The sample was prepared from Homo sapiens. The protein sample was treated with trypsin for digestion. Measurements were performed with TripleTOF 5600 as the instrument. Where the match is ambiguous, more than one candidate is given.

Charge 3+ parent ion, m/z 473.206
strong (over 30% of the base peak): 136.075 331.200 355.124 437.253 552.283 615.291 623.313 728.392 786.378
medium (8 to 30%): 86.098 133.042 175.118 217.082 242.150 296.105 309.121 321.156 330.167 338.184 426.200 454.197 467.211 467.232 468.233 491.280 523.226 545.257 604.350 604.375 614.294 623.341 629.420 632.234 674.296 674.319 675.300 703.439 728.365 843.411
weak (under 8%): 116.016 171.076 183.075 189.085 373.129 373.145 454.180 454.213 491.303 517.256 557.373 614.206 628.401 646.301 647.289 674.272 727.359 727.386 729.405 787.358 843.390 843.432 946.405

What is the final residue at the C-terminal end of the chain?
Arginine, written R.

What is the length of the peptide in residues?
Length: 12 residues.

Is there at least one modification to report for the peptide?
Yes - carbamidomethylation on C6.

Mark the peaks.
133.04 -> imm. C(cam), 136.08 -> imm. Y, 175.12 -> y1, 183.08 -> b2-18, 321.16 -> y2-17, 338.18 -> y2, 355.12 -> b4-18, 373.13 -> b4, 437.25 -> y3, 454.20 -> b5-18, 467.21 -> p-18^3, 552.28 -> y4, 623.31 -> y5, 632.23 -> b6, 786.38 -> y6, 946.41 -> y7

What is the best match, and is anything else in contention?
EAGDVC(+57.02)YADVYR
Reliability: very high

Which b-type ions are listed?
b4 and b6.